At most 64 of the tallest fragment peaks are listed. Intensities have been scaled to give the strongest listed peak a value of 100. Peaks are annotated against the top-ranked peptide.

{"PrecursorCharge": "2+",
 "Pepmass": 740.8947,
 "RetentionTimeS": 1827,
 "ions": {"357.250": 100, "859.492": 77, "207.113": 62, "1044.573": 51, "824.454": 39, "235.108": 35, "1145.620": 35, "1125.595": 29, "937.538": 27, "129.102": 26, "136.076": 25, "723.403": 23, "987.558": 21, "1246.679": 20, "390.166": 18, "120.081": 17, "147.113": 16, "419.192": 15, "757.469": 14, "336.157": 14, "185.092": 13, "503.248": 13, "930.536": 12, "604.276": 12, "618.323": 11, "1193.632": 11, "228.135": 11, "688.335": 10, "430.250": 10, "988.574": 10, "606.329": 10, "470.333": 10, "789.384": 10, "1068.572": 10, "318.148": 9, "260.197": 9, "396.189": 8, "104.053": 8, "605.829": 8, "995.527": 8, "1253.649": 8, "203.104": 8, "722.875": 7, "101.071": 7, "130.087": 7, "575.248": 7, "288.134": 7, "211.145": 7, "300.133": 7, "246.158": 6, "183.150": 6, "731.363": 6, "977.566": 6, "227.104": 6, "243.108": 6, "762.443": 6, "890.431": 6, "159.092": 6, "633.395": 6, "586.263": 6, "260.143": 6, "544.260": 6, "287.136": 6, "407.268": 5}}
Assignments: 147.113 [y1 +K] | 260.197 [y2 +L] | 357.250 [y3 +P] | 470.333 [y4 +I] | 633.395 [y5 +Y] | 762.443 [y6 +E] | 859.492 [y7 +P] | 430.250 [y7 2+] | 930.536 [y8 +A] | 987.558 [y9 +G] | 1044.573 [y10 +G] | 1145.620 [y11 +T] | 1246.679 [y12 +T] | 235.108 [b2 +SF] | 336.157 [b3 +T] | 129.102 [y1-H2O] | 130.087 [y1-NH3] | 318.148 [b3-H2O] | 419.192 [b4-H2O] | 604.276 [b7-H2O] | 207.113 [a2] | 183.150 [IP-CO internal] | 185.092 [TT-H2O internal] | 203.104 [TT internal] | 211.145 [IP internal] | 227.104 [PE internal] | 287.136 [TGGA internal] | 390.166 [PEY internal] | 503.248 [PEYI internal] | 120.081 [F immonium] | 136.076 [Y immonium]
Leading candidate: SFTTGGAPEYIPLK
Conf.: very likely
Mods: none; Cleavages seen: 12 of 13; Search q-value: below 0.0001; Protein: Uncharacterized protein (Celly_3096, F0RDH1); Protein positions: 1219-1232; Species: Cellulophaga lytica

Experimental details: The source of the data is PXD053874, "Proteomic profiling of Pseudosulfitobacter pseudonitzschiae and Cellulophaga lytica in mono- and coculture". Species in the dataset: Cellulophaga lytica and Pseudosulfitobacter pseudonitzschiae. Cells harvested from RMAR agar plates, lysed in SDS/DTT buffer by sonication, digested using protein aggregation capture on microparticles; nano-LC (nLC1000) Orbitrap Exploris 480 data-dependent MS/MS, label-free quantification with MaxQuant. Experimental condition: material: cells from agar colonies; medium: RMAR agar (1.2% agar). The proteins underwent trypsin digestion. Note that the data were acquired on Orbitrap Exploris 480 with HCD fragmentation.